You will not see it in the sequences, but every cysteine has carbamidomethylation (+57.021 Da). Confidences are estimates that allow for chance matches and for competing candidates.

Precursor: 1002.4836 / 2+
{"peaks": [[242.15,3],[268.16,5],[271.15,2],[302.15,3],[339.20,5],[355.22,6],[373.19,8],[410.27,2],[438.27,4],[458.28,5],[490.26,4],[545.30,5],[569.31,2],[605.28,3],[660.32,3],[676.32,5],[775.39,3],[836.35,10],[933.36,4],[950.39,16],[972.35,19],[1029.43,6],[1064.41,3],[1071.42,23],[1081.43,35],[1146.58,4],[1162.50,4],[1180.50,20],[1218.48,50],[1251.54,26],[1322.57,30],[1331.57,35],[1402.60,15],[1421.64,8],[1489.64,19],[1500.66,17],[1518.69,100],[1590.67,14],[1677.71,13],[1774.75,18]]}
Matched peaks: 242.15: int ALG | 302.15: int AVM | 339.20: int PVAA | 373.19: b4 | 438.27: int PVAAV | 490.26: y5 | 569.31: int PVAAVM | 605.28: y6 | 676.32: y7 | 836.35: y8 | 933.36: y9-NH3 | 950.39: y9 | 1064.41: y10-NH3 | 1081.43: y10 | 1162.50: y11-H2O | 1180.50: y11 | 1251.54: y12 | 1322.57: y13 | 1421.64: y14 | 1518.69: y15
Rank 1: MALGLPVAAVMNCADNTGAK (prob. 99%)
Modified residues: only the fixed ones; Precursor error: -5.6 ppm; Explained intensity: 53%; From protein: 60S ribosomal protein L23 (PPAR00522_LOCUS13739, A0A7S0YIV3); Protein positions: 16-35

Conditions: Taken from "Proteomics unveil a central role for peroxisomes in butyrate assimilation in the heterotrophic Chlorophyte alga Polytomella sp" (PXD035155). This sample is of Polytomella sp. SAG 198.80 origin. Recorded for this sample: strain: SAG 198.80; material: cells; medium: HAP medium with acetate (1 gC/L); time: exponential growth phase. Digestion was done with trypsin. What were the spectra measured on? Q Exactive HF.